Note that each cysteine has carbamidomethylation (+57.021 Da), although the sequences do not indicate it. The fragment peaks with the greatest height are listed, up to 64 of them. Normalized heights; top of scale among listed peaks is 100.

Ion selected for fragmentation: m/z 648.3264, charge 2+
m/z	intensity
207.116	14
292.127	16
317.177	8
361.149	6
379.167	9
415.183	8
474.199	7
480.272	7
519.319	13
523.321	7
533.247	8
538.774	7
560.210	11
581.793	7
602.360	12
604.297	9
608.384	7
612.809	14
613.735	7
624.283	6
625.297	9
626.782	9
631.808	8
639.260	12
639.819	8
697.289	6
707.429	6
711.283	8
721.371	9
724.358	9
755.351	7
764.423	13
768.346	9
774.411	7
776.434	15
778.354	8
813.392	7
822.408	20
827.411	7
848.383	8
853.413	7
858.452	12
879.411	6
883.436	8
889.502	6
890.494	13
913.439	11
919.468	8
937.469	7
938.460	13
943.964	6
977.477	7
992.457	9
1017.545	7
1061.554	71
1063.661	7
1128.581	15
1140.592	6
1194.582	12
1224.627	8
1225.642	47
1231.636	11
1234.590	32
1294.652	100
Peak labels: 207.116 a2, 292.127 b3, 317.177 y3-18, 519.319 y5, 604.297 y11-17^2+, 612.809 y11^2+, 639.819 prec-17^2+, 776.434 y7, 848.383 b8, 889.502 y8, 1061.554 y10, 1224.627 y11
Plausible peptides:
* AYGDLQEAISTK (prob. 99%)
Modifications: none | Bond coverage: 7 of 11 | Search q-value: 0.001 | Measured neutral mass: 1294.638 Da

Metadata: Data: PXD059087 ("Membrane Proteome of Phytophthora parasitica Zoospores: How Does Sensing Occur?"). The biological material was derived from Phytophthora nicotianae. Protein digestion was performed with trypsin. These spectra were measured on timsTOF Pro.